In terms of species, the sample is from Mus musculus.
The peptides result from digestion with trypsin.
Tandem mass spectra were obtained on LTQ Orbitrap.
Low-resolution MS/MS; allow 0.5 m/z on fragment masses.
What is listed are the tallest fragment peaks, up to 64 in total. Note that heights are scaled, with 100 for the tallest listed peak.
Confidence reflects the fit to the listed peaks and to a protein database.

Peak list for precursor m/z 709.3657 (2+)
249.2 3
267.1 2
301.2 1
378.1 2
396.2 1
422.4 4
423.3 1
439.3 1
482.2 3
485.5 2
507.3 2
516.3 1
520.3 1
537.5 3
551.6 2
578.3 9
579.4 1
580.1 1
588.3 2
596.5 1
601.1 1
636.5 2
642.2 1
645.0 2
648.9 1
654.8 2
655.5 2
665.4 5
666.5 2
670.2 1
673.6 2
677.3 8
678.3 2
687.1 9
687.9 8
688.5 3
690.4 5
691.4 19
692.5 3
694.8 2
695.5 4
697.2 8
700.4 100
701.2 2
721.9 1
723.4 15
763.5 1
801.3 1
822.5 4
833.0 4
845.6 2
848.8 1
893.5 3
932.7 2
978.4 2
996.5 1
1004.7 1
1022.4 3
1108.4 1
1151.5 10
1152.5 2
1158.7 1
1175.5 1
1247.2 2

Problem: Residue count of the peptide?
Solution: Residues: 13.

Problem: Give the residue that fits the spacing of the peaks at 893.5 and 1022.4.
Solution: The gap amounts to 128.9; the matching residue is glutamate (E) at residue mass 129.0.

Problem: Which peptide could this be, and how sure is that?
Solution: EHEEAVSVDGVLK[Label:13C(6)]
Est. probability: 0.99

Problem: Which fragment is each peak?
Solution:
700.4 → p-H2O^2
723.4 → y7
1151.5 → y11
578.3 → b5-H2O
677.3 → b6-H2O
822.5 → y8
422.4 → y4
695.5 → b6
537.5 → y5
893.5 → y9
1022.4 → y10
267.1 → b2
678.3 → b6-H2O+i
507.3 → b4-H2O
423.3 → y4+i
579.4 → b5-H2O+i

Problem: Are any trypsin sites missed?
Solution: No site was missed.